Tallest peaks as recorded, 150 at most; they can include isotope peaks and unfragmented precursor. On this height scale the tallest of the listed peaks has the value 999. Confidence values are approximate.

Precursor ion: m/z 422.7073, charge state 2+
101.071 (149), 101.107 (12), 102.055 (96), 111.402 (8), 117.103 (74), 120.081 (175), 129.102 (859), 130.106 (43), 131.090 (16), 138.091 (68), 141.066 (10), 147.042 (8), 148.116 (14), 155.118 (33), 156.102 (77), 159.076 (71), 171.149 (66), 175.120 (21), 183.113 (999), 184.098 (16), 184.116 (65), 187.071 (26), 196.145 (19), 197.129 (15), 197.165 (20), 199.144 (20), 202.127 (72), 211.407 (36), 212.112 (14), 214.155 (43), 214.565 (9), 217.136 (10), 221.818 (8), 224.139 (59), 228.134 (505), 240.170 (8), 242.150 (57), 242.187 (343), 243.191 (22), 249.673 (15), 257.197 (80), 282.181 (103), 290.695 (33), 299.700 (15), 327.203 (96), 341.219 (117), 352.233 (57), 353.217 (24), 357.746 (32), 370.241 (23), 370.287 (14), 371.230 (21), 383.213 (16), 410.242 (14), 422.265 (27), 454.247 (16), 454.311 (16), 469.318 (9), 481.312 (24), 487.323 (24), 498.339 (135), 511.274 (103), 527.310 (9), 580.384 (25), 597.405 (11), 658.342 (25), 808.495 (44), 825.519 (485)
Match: DAFGAAHR
Confidence: moderate
Neutral mass: 843.400 Da
Peak labels:
  120.081 imm. F
  159.076 a2
  175.120 y1
  187.071 b2
  383.213 y3
  454.247 y4
  511.274 y5
  658.342 y6

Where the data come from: The sample derives from Bacillus subtilis subsp. subtilis str. 168. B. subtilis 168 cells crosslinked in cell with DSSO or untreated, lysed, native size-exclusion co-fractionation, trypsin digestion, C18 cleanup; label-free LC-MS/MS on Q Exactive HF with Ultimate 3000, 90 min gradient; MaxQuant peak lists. Conditions of this sample: strain: 168. The proteins had been digested by trypsin.